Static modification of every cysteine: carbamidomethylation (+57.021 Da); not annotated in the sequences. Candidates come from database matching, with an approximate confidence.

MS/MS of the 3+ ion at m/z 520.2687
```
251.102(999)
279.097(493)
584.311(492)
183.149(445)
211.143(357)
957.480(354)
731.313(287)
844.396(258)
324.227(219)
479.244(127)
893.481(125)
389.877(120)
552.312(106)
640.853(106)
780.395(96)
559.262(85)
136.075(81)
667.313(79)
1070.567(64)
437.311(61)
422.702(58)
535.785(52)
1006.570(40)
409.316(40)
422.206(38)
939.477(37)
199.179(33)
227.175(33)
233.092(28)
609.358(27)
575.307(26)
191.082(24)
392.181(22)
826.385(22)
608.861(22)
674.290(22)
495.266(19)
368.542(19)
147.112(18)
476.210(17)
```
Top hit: DYLPILLGDHM(+15.99)QK
Chance of being right: 99%
Calculated mass: 1557.7861 Da
Intensity explained: 97%
Taxon: Homo sapiens
Fragment assignments:
- 136.075: immonium Y
- 147.112: y1
- 183.149: int LP-CO
- 199.179: int IL-CO
- 211.143: int LP
- 227.175: int IL
- 251.102: a2
- 279.097: b2
- 324.227: int LPI
- 389.877: y10+++
- 392.181: b3
- 422.206: y3
- 422.702: y7++
- 437.311: int LPIL
- 479.244: y8++
- 495.266: y4-CH4SO
- 535.785: y9++
- 552.312: y10-CH4SO++
- 559.262: y4
- 575.307: y10-H2O++
- 584.311: y10++
- 609.358: int PILLGD
- 640.853: y11++
- 667.313: y6-CH4SO
- 674.290: y5
- 731.313: y6
- 780.395: y7-CH4SO
- 826.385: y7-H2O
- 844.396: y7
- 893.481: y8-CH4SO
- 939.477: y8-H2O
- 957.480: y8
- 1006.570: y9-CH4SO
- 1070.567: y9

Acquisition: Organism(s): Homo sapiens. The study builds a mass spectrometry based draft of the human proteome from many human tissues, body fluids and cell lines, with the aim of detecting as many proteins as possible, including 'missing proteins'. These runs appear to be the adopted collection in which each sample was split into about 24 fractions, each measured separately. Protease: trypsin. Fragmented using HCD.